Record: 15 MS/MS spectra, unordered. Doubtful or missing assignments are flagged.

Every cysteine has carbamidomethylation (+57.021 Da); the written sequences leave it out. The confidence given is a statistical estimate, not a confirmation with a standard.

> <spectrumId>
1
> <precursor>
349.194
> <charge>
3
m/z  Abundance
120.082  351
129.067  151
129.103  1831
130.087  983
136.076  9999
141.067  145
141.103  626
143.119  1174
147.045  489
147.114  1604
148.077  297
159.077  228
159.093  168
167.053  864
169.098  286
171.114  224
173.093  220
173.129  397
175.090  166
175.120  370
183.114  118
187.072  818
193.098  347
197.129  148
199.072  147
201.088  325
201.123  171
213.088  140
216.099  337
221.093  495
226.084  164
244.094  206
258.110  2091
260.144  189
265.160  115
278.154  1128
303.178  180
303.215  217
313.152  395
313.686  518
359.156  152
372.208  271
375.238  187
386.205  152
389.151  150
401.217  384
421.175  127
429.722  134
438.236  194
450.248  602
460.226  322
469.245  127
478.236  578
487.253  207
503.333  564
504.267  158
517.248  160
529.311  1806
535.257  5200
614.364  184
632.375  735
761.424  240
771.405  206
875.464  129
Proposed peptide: AVNEESIRK
Conf.: near certain, 99%
Elemental formula: C43H76N14O16
Calculated mass: 1044.5564 Da
Intensity explained: 20%
Residues the ladder does not order: A1-V2, S6-I7
Peak assignments:
* 129.10 = y1-H2O
* 130.09 = y1-NH3
* 143.12 = a2
* 147.11 = y1
* 171.11 = b2
* 303.22 = y2
* 372.21 = y6-H2O 2+
* 429.72 = y7-NH3 2+
* 438.24 = y7 2+
* 503.33 = y4
* 614.36 = y5-H2O
* 632.38 = y5
* 761.42 = y6
* 875.46 = y7

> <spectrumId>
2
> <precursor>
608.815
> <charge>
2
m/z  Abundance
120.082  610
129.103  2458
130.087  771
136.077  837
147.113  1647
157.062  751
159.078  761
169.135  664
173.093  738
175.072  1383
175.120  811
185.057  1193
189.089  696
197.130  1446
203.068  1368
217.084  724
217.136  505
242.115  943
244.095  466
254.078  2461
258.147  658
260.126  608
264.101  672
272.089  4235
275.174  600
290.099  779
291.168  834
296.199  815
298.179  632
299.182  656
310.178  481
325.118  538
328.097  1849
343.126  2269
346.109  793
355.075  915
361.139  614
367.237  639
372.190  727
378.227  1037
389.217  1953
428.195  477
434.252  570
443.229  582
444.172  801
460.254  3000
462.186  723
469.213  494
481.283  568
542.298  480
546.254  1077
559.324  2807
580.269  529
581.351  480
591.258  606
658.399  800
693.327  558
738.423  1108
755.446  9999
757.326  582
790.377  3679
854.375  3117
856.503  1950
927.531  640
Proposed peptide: DSSATPVVANQK
Conf.: near certain, 99%
Elemental formula: C50H85N15O20
Calculated mass: 1215.6095 Da
Intensity explained: 66%
Residues the ladder does not order: D1-S2
Peak assignments:
* 129.10 = y1-H2O
* 130.09 = y1-NH3
* 147.11 = y1
* 159.08 = int SA
* 169.14 = int PV-CO
* 173.09 = int AT
* 175.07 = a2
* 185.06 = b2-H2O
* 197.13 = int PV
* 203.07 = b2
* 242.12 = int SAT-H2O
* 258.15 = y2-NH3
* 260.13 = int SAT
* 272.09 = b3-H2O
* 275.17 = y2
* 290.10 = b3
* 296.20 = int PVV
* 298.18 = int TPV
* 343.13 = b4-H2O
* 361.14 = b4
* 367.24 = int PVVA
* 372.19 = y3-NH3
* 378.23 = y7 2+
* 389.22 = y3
* 443.23 = y4-NH3
* 444.17 = b5-H2O
* 460.25 = y4
* 462.19 = b5
* 481.28 = int PVVAN
* 542.30 = y5-NH3
* 559.32 = y5
* 658.40 = y6
* 738.42 = y7-NH3
* 755.45 = y7
* 856.50 = y8
* 927.53 = y9

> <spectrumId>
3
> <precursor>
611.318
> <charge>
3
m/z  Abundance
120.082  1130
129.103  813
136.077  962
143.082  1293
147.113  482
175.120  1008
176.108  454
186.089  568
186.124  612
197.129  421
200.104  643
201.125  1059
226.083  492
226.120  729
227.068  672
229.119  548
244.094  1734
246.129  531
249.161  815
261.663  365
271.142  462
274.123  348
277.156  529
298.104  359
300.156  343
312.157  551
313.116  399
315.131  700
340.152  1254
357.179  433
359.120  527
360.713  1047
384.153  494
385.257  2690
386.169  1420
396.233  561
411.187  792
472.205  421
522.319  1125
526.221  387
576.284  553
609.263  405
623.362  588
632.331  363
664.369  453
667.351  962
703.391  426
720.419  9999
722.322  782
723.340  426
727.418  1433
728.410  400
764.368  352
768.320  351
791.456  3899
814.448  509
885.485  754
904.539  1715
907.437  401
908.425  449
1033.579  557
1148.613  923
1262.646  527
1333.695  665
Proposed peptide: EHVENLPQASPEVGGLR
Conf.: likely, 80%
Peak assignments:
* 175.12 = y1
* 609.26 = b5
* 727.42 = y7
* 764.37 = b15-NH3 2+
* 814.45 = y8
* 885.49 = y9

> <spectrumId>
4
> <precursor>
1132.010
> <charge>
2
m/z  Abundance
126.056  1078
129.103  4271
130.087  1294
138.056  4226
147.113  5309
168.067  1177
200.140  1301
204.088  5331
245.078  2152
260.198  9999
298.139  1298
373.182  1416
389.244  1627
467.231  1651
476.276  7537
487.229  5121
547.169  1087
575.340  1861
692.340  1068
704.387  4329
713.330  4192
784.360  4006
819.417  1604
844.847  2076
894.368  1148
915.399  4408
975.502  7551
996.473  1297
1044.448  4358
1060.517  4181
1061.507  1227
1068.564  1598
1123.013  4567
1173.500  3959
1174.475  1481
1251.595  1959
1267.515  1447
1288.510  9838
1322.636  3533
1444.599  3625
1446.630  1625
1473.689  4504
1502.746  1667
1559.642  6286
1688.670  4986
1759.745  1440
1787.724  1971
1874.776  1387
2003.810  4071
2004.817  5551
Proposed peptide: RSENPEAMEEDGVDEVSEIK
Conf.: near certain, 99%
Elemental formula: C91H147N25O40S
Calculated mass: 2261.9958 Da
Intensity explained: 75%
Residues the ladder does not order: R1-E3, P5-E6, G12-V13
Peak assignments:
* 129.10 = y1-H2O
* 130.09 = y1-NH3
* 147.11 = y1
* 245.08 = int ED
* 260.20 = y2
* 298.14 = int PEA
* 373.18 = b3
* 389.24 = y3
* 476.28 = y4
* 487.23 = b4
* 575.34 = y5
* 704.39 = y6
* 713.33 = b6
* 784.36 = b7
* 819.42 = y7
* 844.85 = b15 2+
* 894.37 = b16 2+
* 915.40 = b8
* 975.50 = y9
* 1044.45 = b9
* 1123.01 = precursor-H2O 2+
* 1173.50 = b10
* 1288.51 = b11
* 1444.60 = b13
* 1559.64 = b14
* 1688.67 = b15
* 1759.75 = y16-NH3
* 1787.72 = b16
* 1874.78 = b17
* 2003.81 = b18
* 2004.82 = b18 isotope

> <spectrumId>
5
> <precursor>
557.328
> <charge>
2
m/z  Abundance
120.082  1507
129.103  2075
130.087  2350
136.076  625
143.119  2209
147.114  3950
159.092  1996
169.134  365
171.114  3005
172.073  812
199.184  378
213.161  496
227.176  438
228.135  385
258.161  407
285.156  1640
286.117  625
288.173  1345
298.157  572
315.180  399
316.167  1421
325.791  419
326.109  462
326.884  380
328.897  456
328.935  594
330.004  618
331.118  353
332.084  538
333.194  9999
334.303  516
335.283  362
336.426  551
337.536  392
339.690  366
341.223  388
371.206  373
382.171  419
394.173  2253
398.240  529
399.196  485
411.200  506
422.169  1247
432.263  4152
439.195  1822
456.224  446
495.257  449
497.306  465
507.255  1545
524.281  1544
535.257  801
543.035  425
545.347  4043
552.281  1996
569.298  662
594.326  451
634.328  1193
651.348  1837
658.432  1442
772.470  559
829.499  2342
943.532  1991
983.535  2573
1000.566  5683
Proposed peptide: LGNGNILVWK
Conf.: near certain, 99%
Elemental formula: C52H84N14O13
Calculated mass: 1112.6342 Da
Intensity explained: 70%
Residues the ladder does not order: none
Peak assignments:
* 129.10 = y1-H2O
* 130.09 = y1-NH3
* 143.12 = a2
* 147.11 = y1
* 159.09 = imm. W
* 171.11 = b2
* 172.07 = int GN
* 213.16 = int LV
* 227.18 = int IL
* 228.14 = int NI
* 285.16 = b3
* 286.12 = int NGN
* 316.17 = y2-NH3
* 333.19 = y2
* 341.22 = int NIL
* 398.24 = int GNIL
* 432.26 = y3
* 439.20 = b5-NH3
* 456.22 = b5
* 545.35 = y4
* 552.28 = b6-NH3
* 569.30 = b6
* 658.43 = y5
* 772.47 = y6
* 829.50 = y7
* 943.53 = y8
* 983.54 = y9-NH3
* 1000.57 = y9

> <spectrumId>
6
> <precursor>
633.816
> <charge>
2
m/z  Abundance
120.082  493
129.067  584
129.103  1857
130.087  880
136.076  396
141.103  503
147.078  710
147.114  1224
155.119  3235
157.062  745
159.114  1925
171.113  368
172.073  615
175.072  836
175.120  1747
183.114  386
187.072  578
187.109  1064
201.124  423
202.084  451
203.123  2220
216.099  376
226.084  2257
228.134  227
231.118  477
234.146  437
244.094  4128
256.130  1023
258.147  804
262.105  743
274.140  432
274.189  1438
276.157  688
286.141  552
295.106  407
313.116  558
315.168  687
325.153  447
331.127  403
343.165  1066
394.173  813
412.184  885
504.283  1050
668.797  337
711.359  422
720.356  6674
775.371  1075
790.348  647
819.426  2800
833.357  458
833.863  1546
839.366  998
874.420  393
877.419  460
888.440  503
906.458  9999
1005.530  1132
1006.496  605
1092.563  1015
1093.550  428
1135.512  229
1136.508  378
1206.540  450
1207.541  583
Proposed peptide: SSSVSVSETEVR
Conf.: near certain, 99%
Elemental formula: C50H87N15O23
Calculated mass: 1265.6099 Da
Intensity explained: 54%
Residues the ladder does not order: S7-E8, T9-E10
Peak assignments:
* 147.08 = a2
* 157.06 = b2-H2O
* 159.11 = int SV-CO
* 175.07 = b2
* 175.12 = y1
* 187.11 = int SV
* 244.09 = b3-H2O
* 256.13 = int SSV-H2O
* 262.11 = b3
* 274.14 = int SSV
* 274.19 = y2
* 343.17 = b4-H2O
* 504.28 = y4
* 720.36 = y6
* 819.43 = y7
* 888.44 = y8-H2O
* 906.46 = y8
* 1005.53 = y9
* 1092.56 = y10

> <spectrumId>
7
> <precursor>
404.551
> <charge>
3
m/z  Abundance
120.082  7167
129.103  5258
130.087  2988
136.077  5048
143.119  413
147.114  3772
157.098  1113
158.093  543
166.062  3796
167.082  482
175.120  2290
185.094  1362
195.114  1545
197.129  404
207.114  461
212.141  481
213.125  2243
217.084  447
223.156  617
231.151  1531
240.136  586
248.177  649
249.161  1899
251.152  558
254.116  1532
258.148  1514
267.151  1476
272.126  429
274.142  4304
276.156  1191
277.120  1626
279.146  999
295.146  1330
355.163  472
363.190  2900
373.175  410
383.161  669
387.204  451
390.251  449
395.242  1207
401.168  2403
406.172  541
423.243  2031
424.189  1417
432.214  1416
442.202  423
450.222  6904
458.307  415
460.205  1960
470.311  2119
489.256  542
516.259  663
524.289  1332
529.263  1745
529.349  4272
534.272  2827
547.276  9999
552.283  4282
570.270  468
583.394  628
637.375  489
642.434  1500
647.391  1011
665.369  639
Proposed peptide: KFFELPSSEK
Conf.: near certain, 99%
Elemental formula: C57H86N12O17
Calculated mass: 1210.6234 Da
Intensity explained: 64%
Residues the ladder does not order: K1-F3
Peak assignments:
* 120.08 = imm. F
* 129.10 = y1-H2O
* 130.09 = y1-NH3
* 147.11 = y1
* 157.10 = int PS-CO
* 167.08 = int PS-H2O
* 185.09 = int PS
* 217.08 = int SE
* 248.18 = a2
* 254.12 = int PSS-H2O
* 258.15 = y2-H2O
* 267.15 = int FF-CO
* 272.13 = int PSS
* 274.14 = y5 2+
* 276.16 = y2
* 277.12 = int FE
* 295.15 = int FF
* 363.19 = y3
* 401.17 = int PSSE
* 423.24 = b3
* 424.19 = int FFE
* 432.21 = y4-H2O
* 450.22 = y4
* 524.29 = a4
* 529.26 = y5-H2O
* 534.27 = b4-H2O
* 547.28 = y5
* 552.28 = b4
* 637.38 = a5
* 665.37 = b5

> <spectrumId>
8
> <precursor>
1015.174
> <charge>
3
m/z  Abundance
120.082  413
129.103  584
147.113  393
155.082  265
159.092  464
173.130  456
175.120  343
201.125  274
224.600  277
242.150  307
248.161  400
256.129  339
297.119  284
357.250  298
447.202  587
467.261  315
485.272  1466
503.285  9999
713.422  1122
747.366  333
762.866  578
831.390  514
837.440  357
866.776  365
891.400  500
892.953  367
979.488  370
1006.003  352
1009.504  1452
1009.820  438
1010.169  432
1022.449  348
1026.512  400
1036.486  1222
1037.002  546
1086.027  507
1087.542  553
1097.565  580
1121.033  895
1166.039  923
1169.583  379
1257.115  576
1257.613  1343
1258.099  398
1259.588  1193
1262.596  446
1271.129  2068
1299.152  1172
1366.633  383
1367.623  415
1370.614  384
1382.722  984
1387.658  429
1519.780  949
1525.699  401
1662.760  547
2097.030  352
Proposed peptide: KGCTPGQLALAWVHHQGDDVCPIPGTTK
Conf.: very likely, 90%
Elemental formula: C132H207N39O40S2
Calculated mass: 3042.4804 Da
Intensity explained: 71%
Residues the ladder does not order: K1-T4, P5-A11, W12-V13, G17-D18, P22-I23, P24-T26
Peak assignments:
* 129.10 = y1-H2O
* 147.11 = y1
* 155.08 = int PG
* 159.09 = imm. W
* 242.15 = int QL
* 248.16 = y2
* 256.13 = int TPG
* 447.20 = b4
* 467.26 = int PGQLA
* 485.27 = y5-H2O
* 503.29 = y5
* 713.42 = y7
* 762.87 = y14 2+
* 831.39 = y15 2+
* 892.95 = b16 2+
* 1009.50 = precursor-NH3 3+
* 1036.49 = b19 2+
* 1086.03 = b20 2+
* 1087.54 = y10
* 1097.57 = b11
* 1166.04 = b21 2+
* 1259.59 = y12
* 1262.60 = b23-NH3 2+
* 1271.13 = b23 2+
* 1299.15 = y24 2+
* 1370.61 = y13-NH3
* 1382.72 = b13
* 1387.66 = y13
* 1519.78 = b14

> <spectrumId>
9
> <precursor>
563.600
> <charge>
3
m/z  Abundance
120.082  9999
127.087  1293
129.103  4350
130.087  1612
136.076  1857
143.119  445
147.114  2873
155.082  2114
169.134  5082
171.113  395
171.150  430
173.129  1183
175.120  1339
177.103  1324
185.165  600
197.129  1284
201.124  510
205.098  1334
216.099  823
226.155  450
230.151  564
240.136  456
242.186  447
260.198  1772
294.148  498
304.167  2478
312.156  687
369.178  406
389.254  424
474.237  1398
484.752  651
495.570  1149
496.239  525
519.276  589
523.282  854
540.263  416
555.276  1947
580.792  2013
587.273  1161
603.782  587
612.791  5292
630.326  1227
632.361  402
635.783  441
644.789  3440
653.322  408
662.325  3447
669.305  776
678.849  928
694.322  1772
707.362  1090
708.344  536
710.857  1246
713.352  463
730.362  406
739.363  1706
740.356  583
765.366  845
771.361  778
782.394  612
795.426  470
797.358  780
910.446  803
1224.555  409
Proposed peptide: FGPVDTSRPGM(ox)FSM(ox)K
Conf.: near certain, 99%
Elemental formula: C73H113N19O23S2
Calculated mass: 1687.7698 Da
Intensity explained: 52%
Protein's organism: Arabidopsis thaliana
Residues the ladder does not order: T6-S13
Peak assignments:
* 120.08 = imm. F
* 129.10 = y1-H2O
* 130.09 = y1-NH3
* 147.11 = y1
* 177.10 = a2
* 205.10 = b2
* 230.15 = y2-CH4SO
* 294.15 = y2
* 312.16 = int PVD
* 369.18 = int GPVD
* 495.57 = y13 3+
* 555.28 = y10-CH4SO 2+
* 587.27 = y10 2+
* 612.79 = y11-CH4SO 2+
* 635.78 = y11-H2O 2+
* 644.79 = y11 2+
* 662.33 = y12-CH4SO 2+
* 694.32 = y12 2+
* 739.36 = y14-CH4SO 2+
* 765.37 = y7-CH4SO
* 771.36 = y14 2+

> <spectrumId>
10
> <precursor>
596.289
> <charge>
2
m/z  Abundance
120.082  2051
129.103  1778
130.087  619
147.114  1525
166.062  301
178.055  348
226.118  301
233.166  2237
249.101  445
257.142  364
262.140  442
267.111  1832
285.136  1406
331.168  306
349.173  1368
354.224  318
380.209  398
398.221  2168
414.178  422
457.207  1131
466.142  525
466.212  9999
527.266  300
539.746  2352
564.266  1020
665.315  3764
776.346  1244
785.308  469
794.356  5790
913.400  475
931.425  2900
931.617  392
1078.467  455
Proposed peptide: IFHETSQSDK
Conf.: near certain, 99%
Elemental formula: C51H78N14O19
Calculated mass: 1190.5568 Da
Intensity explained: 94%
Residues the ladder does not order: S6-Q7
Peak assignments:
* 120.08 = imm. F
* 129.10 = y1-H2O
* 130.09 = y1-NH3
* 147.11 = y1
* 233.17 = a2
* 249.10 = int HE-H2O
* 257.14 = int FH-CO
* 262.14 = y2
* 267.11 = int HE
* 285.14 = int FH
* 331.17 = y3-H2O
* 349.17 = y3
* 380.21 = b3-H2O
* 398.22 = b3
* 414.18 = int FHE
* 457.21 = b8-NH3 2+
* 466.21 = y8 2+
* 527.27 = b4
* 539.75 = y9 2+
* 564.27 = y5
* 665.32 = y6
* 776.35 = y7-H2O
* 794.36 = y7
* 913.40 = b8-NH3
* 931.43 = y8

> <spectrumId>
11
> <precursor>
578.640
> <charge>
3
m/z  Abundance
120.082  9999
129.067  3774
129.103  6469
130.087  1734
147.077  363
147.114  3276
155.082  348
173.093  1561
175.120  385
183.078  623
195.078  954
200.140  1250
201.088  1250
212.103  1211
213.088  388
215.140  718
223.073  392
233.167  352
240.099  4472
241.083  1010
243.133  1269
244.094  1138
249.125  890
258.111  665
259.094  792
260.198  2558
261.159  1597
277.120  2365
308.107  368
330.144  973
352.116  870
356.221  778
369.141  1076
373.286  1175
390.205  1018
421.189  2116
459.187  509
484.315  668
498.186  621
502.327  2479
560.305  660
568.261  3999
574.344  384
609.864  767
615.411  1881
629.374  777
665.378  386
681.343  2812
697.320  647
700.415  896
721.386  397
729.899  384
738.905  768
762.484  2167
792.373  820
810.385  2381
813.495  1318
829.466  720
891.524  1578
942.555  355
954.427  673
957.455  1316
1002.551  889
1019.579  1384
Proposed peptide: EQEEAKQEFIEILK
Conf.: near certain, 99%
Elemental formula: C77H124N18O27
Calculated mass: 1732.8883 Da
Intensity explained: 63%
Residues the ladder does not order: E1-Q2
Peak assignments:
* 120.08 = imm. F
* 129.10 = y1-H2O
* 130.09 = y1-NH3
* 147.11 = y1
* 173.09 = int EA-CO
* 183.08 = int EA-H2O
* 200.14 = int AK
* 201.09 = int EA
* 240.10 = b2-H2O
* 241.08 = b2-NH3
* 249.13 = int EF-CO
* 258.11 = b2
* 259.09 = int EE
* 260.20 = y2
* 277.12 = int EF
* 356.22 = int IEI
* 369.14 = b3-H2O
* 373.29 = y3
* 390.21 = int EFI
* 484.32 = y4-H2O
* 498.19 = b4-H2O
* 502.33 = y4
* 574.34 = y9 2+
* 609.86 = y10 2+
* 615.41 = y5
* 665.38 = y11-H2O 2+
* 697.32 = b6-H2O
* 729.90 = y12-H2O 2+
* 738.91 = y12 2+
* 762.48 = y6
* 891.52 = y7
* 954.43 = b8-H2O
* 1002.55 = y8-NH3
* 1019.58 = y8

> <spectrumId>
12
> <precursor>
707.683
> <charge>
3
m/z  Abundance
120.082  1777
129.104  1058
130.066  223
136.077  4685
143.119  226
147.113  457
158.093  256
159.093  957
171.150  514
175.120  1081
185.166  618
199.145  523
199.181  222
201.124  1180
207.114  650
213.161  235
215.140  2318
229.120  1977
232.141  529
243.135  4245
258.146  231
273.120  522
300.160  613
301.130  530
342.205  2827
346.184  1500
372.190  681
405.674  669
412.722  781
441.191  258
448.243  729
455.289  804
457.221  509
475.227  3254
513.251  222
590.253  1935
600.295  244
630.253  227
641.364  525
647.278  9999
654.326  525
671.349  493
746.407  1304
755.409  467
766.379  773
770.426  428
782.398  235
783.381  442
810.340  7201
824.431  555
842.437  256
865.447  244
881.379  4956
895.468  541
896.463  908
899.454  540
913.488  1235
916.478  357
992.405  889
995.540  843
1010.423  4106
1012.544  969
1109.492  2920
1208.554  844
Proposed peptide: IEVIWNSAVVEAYGDENGR
Conf.: near certain, 99%
Elemental formula: C93H141N25O32
Calculated mass: 2120.0174 Da
Intensity explained: 84%
Residues the ladder does not order: I1-E2
Peak assignments:
* 136.08 = imm. Y
* 158.09 = y1-NH3
* 159.09 = imm. W
* 171.15 = int VV-CO
* 175.12 = y1
* 185.17 = int VI-CO
* 199.15 = int VV
* 201.12 = int EV-CO
* 213.16 = int VI
* 215.14 = a2
* 229.12 = int EV
* 232.14 = y2
* 243.14 = b2
* 258.15 = int SAV
* 273.12 = int NSA
* 301.13 = int WN
* 342.21 = b3
* 346.18 = y3
* 372.19 = int NSAV
* 405.67 = y7 2+
* 441.19 = y8 2+
* 455.29 = b4
* 457.22 = y4-H2O
* 475.23 = y4
* 590.25 = y5
* 630.25 = y6-NH3
* 641.36 = b5
* 647.28 = y6
* 755.41 = b6
* 810.34 = y7
* 824.43 = b7-H2O
* 842.44 = b7
* 881.38 = y8
* 895.47 = b8-H2O
* 896.46 = b8-NH3
* 913.49 = b8
* 992.41 = y9-H2O
* 1010.42 = y9
* 1012.54 = b9
* 1109.49 = y10
* 1208.55 = y11

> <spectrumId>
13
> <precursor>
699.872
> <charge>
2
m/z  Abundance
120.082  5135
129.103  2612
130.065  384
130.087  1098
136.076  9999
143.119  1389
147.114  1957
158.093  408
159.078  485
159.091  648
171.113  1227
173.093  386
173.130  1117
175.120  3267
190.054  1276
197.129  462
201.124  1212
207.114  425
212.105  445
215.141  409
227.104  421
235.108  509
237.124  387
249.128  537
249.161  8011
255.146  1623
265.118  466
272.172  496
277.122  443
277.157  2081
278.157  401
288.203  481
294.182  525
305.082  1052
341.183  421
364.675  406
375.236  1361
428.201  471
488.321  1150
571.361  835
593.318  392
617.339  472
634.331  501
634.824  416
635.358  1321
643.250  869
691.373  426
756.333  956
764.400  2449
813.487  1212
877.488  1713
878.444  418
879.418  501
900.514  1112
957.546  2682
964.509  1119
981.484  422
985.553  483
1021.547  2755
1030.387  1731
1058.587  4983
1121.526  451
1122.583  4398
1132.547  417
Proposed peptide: LYTGSLEM(ox)ISLR
Conf.: near certain, 99%
Elemental formula: C61H103N15O20S
Calculated mass: 1397.7225 Da
Intensity explained: 64%
Residues the ladder does not order: L1-Y2
Peak assignments:
* 136.08 = imm. Y
* 158.09 = y1-NH3
* 159.08 = int TG
* 173.13 = int SL-CO
* 175.12 = y1
* 201.12 = int SL
* 237.12 = int YT-CO
* 249.16 = a2
* 265.12 = int YT
* 277.16 = b2
* 288.20 = y2
* 375.24 = y3
* 488.32 = y4
* 571.36 = y5-CH4SO
* 617.34 = b6-H2O
* 634.33 = y11-H2O 2+
* 634.82 = y11-NH3 2+
* 635.36 = y5
* 764.40 = y6
* 813.49 = y7-CH4SO
* 877.49 = y7
* 900.51 = y8-CH4SO
* 957.55 = y9-CH4SO
* 964.51 = y8
* 1021.55 = y9
* 1058.59 = y10-CH4SO
* 1122.58 = y10

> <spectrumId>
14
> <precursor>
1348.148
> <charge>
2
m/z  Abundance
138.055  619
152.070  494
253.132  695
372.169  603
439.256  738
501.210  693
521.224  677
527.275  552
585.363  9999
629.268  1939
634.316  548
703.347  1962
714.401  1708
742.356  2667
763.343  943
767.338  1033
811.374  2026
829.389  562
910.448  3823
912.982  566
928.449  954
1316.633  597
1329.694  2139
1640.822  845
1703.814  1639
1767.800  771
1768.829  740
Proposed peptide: AYHEQLSVPEITNAVFEPASM(ox)M(ox)AK
Conf.: very likely, 90%
Elemental formula: C118H183N29O39S2
Calculated mass: 2694.2669 Da
Intensity explained: 44%
Residues the ladder does not order: A1-H3, P9-E17, P18-K24
Peak assignments:
* 372.17 = b3
* 439.26 = int VPEI
* 501.21 = b4
* 629.27 = b5
* 703.35 = y7-CH4SO
* 742.36 = b6
* 767.34 = y7
* 811.37 = b7-H2O
* 829.39 = b7
* 910.45 = b8-H2O
* 928.45 = b8
* 1767.80 = y16

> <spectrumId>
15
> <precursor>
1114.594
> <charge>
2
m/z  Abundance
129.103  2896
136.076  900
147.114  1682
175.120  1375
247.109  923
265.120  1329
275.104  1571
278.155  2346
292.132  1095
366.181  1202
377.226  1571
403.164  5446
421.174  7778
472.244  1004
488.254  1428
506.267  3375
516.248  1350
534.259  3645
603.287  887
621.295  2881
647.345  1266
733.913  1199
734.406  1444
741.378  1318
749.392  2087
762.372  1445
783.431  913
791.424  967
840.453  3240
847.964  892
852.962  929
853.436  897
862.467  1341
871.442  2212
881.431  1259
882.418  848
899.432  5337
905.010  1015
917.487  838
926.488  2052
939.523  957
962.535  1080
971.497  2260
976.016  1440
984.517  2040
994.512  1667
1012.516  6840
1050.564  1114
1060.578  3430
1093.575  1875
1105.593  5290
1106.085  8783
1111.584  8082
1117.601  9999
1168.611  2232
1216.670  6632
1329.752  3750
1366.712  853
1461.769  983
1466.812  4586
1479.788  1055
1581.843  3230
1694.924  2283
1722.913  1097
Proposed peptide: EYQIIDHLVGPTLKDEVMK
Conf.: near certain, 99%
Elemental formula: C100H162N24O31S
Calculated mass: 2227.1559 Da
Intensity explained: 88%
Residues the ladder does not order: E1-Q3, P11-T12
Peak assignments:
* 129.10 = y1-H2O
* 136.08 = imm. Y
* 147.11 = y1
* 265.12 = a2
* 275.10 = b2-H2O
* 278.16 = y2
* 292.13 = int YQ
* 366.18 = int IDH
* 377.23 = y3
* 403.16 = b3-H2O
* 421.17 = b3
* 472.24 = int KDEV
* 488.25 = y4-H2O
* 506.27 = y4
* 516.25 = b4-H2O
* 534.26 = b4
* 603.29 = y5-H2O
* 621.30 = y5
* 647.35 = b5
* 733.91 = y13 2+
* 749.39 = y6
* 762.37 = b6
* 791.42 = y14 2+
* 847.96 = y15 2+
* 852.96 = b15-H2O 2+
* 862.47 = y7
* 871.44 = a7
* 899.43 = b7
* 917.49 = b16-H2O 2+
* 926.49 = b16 2+
* 976.02 = b17 2+
* 984.52 = a8
* 994.51 = b8-H2O
* 1012.52 = b8
* 1060.58 = y9
* 1093.58 = b9-H2O
* 1105.59 = precursor-H2O 2+
* 1106.09 = precursor-NH3 2+
* 1111.58 = b9
* 1117.60 = y10
* 1168.61 = b10
* 1216.67 = y11
* 1329.75 = y12
* 1366.71 = b12
* 1461.77 = b13-H2O
* 1466.81 = y13
* 1479.79 = b13
* 1581.84 = y14
* 1694.92 = y15
* 1722.91 = b15

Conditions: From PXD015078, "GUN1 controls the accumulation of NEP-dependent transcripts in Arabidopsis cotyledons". Organism(s): Arabidopsis thaliana. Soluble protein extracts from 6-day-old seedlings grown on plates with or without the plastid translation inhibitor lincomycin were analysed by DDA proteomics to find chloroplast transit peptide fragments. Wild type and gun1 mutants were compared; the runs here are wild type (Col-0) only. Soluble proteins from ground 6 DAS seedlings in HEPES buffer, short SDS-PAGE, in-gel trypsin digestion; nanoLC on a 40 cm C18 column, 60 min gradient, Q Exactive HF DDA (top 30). The protein sample was treated with trypsin for digestion.